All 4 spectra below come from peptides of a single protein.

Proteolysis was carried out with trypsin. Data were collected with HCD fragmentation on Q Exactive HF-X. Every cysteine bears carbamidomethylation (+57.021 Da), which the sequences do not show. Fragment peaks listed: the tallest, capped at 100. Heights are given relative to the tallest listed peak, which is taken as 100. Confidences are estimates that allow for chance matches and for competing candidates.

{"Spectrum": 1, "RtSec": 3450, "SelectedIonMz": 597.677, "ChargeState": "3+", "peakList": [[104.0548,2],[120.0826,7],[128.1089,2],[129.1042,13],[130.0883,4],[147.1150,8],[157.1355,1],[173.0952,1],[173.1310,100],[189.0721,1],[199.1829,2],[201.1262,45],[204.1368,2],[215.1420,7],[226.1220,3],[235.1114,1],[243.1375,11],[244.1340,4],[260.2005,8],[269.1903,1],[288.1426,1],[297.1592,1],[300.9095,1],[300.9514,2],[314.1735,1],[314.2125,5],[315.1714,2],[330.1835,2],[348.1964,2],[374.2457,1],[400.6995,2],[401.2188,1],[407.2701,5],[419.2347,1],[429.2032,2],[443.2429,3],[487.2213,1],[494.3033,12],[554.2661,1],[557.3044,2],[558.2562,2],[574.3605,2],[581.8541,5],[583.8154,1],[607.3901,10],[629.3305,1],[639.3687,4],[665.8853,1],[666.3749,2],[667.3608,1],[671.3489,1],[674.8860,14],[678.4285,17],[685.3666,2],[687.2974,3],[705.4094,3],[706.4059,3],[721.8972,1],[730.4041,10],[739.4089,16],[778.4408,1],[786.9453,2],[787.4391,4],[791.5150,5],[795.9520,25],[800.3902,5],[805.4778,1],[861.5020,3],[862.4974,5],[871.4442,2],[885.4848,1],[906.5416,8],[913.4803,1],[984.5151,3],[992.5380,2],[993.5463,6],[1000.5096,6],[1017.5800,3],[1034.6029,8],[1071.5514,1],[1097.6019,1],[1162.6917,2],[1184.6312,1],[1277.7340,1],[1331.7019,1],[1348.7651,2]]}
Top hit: SLLEADKQDLALSFLK, almost certain, 99%
Labelled peaks: 173.1310 a2 | 201.1262 b2 | 795.9520 y14++ | 678.4285 y6 | 739.4089 y13++ | 674.8860 y12++ | 129.1042 y1-H2O | 494.3033 y4 | 243.1375 int(LE) | 607.3901 y5 | 730.4041 y13-H2O++ | 906.5416 y8 | 1034.6029 y9 | 147.1150 y1 | 260.2005 y2 | 215.1420 int(LE-CO) | 120.0826 imm F | 1000.5096 b9 | 791.5150 y7 | 407.2701 y3 | 314.2125 b3 | 581.8541 y10++ | 787.4391 y14-NH3++ | 130.0883 y1-NH3 | 244.1340 int(DK) | 639.3687 y11++ | 1017.5800 y9-NH3 | 443.2429 b8++ | 666.3749 y12-NH3++ | 429.2032 int(LEAD) | 1162.6917 y10 | 557.3044 b10++ | 204.1368 y3++ | 1348.7651 y12 | 348.1964 int(LSF) | 786.9453 y14-H2O++ | 330.1835 int(LSF-H2O) | 315.1714 int(ADK) | 314.1735 int(LEA) | 235.1114 int(SF) | 665.8853 y12-H2O++ | 487.2213 int(DKQD) | 1184.6312 b11 | 1277.7340 y11 | 419.2347 int(ALSF) | 583.8154 b11-H2O++ | 885.4848 b8
Probable second peptide in the scan: SIMGVMSLGIGK, 2+, precursor 596.83. Ions: 374.2457 y4 | 574.3605 y6 | 705.4094 y7 | 861.5020 y9 | 992.5380 y10

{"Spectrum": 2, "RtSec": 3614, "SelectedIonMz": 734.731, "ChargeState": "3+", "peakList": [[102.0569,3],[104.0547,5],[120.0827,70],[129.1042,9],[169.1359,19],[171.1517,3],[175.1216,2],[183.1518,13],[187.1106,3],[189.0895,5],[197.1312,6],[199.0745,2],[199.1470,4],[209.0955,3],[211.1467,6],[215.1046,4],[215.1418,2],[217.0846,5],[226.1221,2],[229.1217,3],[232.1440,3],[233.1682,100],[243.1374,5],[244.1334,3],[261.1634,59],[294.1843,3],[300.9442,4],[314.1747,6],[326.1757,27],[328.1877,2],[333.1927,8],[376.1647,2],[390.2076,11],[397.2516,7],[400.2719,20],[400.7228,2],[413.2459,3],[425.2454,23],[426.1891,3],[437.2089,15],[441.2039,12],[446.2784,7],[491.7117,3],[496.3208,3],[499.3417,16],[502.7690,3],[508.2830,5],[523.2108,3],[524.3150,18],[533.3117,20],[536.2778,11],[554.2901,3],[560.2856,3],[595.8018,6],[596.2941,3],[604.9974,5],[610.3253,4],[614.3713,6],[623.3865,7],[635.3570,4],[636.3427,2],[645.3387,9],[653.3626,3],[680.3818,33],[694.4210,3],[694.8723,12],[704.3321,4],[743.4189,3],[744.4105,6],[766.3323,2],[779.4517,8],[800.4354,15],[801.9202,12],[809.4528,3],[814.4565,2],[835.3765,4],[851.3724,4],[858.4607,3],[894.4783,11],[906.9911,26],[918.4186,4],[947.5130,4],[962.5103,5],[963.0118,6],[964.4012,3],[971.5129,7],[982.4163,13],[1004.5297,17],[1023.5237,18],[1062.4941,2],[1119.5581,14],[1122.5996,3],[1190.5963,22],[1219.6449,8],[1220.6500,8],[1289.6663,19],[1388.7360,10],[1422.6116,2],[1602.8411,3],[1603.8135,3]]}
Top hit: FLEPIDVVVADGFGEDVPRK, almost certain, 99%
Labelled peaks: 233.1682 a2 | 120.0827 imm F | 261.1634 b2 | 326.1757 int(PID) | 906.9911 y17++ | 425.2454 int(PIDV) | 1190.5963 y11 | 400.2719 y3 | 169.1359 int(VP-CO) | 1289.6663 y12 | 524.3150 int(PIDVV) | 1004.5297 y9 | 499.3417 y4 | 800.4354 y7 | 1119.5581 y10 | 183.1518 int(PI-CO) | 801.9202 y15++ | 694.8723 y13++ | 441.2039 int(EDVP) | 390.2076 b3 | 1388.7360 y13 | 645.3387 y12++ | 129.1042 y1-H2O | 971.5129 y18++ | 623.3865 int(PIDVVV) | 197.1312 int(VP) | 963.0118 y18-H2O++ 13C | 314.1747 int(DVV) | 744.4105 y14++ | 211.1467 int(PI) | 595.8018 y11++ | 614.3713 y5 | 243.1374 int(LE) | 604.9974 y17+++ | 962.5103 y18-H2O++ | 199.1470 int(VV) | 215.1046 int(DV) | 947.5130 y8 | 502.7690 y9++ | 229.1217 int(ID) | 187.1106 int(DV-CO) | 858.4607 y16++ | 413.2459 int(DVVV) | 743.4189 y6 | 102.0569 imm E | 171.1517 int(VV-CO) | 1602.8411 y15 | 560.2856 y10++ | 400.7228 y7++ | 215.1418 int(LE-CO)

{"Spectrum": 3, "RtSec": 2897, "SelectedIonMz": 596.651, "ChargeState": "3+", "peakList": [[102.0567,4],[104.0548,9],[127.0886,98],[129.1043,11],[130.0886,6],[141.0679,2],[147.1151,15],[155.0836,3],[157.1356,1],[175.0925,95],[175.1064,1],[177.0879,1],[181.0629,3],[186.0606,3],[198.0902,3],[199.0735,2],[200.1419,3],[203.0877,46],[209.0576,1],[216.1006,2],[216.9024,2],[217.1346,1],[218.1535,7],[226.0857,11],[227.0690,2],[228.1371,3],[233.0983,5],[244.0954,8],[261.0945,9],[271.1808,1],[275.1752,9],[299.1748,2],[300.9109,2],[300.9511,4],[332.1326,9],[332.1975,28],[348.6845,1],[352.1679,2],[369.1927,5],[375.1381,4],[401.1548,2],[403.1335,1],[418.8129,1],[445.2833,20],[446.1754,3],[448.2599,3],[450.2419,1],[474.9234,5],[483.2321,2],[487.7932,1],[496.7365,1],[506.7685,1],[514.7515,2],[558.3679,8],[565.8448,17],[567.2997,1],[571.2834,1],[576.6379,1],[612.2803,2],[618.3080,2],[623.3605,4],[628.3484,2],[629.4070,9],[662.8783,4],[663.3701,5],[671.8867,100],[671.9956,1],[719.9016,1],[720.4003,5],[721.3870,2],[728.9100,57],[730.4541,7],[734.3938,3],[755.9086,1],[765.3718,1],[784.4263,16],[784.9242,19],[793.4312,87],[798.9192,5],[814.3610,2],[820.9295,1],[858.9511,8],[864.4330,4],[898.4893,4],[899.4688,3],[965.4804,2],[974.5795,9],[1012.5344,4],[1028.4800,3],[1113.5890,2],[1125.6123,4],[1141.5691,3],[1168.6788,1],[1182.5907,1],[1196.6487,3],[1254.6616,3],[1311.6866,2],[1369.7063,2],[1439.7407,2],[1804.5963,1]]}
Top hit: AMENPDRPFTAIIGGAK, almost certain, 99%
Labelled peaks: 671.8867 y13++ | 175.0925 a2 | 793.4312 y15++ | 728.9100 y14++ | 203.0877 b2 | 332.1975 y4 | 445.2833 y5 | 784.9242 y15-NH3++ | 565.8448 y11++ | 784.4263 y15-H2O++ | 147.1151 y1 | 226.0857 int(EN-H2O) | 129.1043 y1-H2O | 332.1326 b3 | 104.0548 imm M | 974.5795 y10 | 275.1752 y3 | 629.4070 y7 | 261.0945 int(ME) | 244.0954 int(EN) | 558.3679 y6 | 858.9511 y16++ | 730.4541 y8 | 218.1535 y2 | 130.0886 y1-NH3 | 233.0983 int(ME-CO) | 663.3701 y13-NH3++ | 720.4003 y14-NH3++ | 369.1927 int(PDR) | 623.3605 y12++ | 102.0567 imm E | 375.1381 int(MEN) | 662.8783 y13-H2O++ | 200.1419 y2-H2O | 228.1371 int(IGG) | 446.1754 b4 | 216.1006 int(EN-CO) | 814.3610 b7 | 299.1748 int(IGGA) | 719.9016 y14-H2O++ | 487.7932 y10++

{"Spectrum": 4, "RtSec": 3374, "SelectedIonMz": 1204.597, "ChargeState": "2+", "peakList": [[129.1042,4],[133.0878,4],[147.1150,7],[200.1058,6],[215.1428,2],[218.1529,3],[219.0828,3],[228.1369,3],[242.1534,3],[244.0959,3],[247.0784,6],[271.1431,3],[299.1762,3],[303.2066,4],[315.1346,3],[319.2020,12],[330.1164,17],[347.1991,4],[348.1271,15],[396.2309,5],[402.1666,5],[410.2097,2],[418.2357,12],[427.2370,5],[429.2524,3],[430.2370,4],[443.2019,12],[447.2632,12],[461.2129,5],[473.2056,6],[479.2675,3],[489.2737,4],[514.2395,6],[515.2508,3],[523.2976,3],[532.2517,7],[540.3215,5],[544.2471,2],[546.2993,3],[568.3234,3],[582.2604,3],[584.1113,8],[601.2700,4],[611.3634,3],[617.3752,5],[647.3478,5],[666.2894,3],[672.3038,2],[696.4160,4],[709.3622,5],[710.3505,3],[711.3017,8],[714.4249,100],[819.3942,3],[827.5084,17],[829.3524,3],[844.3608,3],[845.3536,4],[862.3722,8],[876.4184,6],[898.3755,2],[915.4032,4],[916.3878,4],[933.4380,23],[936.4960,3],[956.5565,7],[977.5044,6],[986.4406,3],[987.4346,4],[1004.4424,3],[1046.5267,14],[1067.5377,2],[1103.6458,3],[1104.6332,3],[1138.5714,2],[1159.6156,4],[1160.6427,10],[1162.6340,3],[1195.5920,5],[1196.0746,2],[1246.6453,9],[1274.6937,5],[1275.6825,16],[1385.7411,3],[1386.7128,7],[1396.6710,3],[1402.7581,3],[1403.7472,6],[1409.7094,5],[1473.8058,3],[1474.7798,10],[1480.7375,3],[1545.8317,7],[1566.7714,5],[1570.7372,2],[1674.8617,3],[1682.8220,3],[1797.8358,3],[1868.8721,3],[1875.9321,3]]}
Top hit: GVAQALADSDAYSIIGGGDSAAAAEK, almost certain, 98%
Labelled peaks: 933.4380 y11 | 1046.5267 y12 | 418.2357 y4 | 1246.6453 y14 | 147.1150 y1 | 876.4184 y10 | 540.3215 b6 | 1409.7094 y15 | 427.2370 b5 | 709.3622 b8-NH3 | 647.3478 y7 | 1195.5920 p-H2O++ | 347.1991 y3 | 489.2737 y5 | 1159.6156 y13 | 129.1042 a2 | 228.1369 b3 | 1797.8358 y19 | 1868.8721 y20 | 523.2976 b6-NH3 | 1682.8220 y18 | 819.3942 y9 | 611.3634 b7 | 299.1762 int(VAQ) | 271.1431 int(AQA) | 1480.7375 y16 | 410.2097 b5-NH3 | 1196.0746 p-NH3++

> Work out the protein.
Phosphoglycerate kinase (pgk, A0A1D2KJJ8, Brochothrix thermosphacta).

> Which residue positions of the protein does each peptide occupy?
AMENPDRPFTAIIGGAK (181-197), SLLEADKQDLALSFLK (236-251), FLEPIDVVVADGFGEDVPRK (260-279), GVAQALADSDAYSIIGGGDSAAAAEK (333-358).

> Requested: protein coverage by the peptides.
The sequence coverage is 79 of 393 residues, equal to 20%.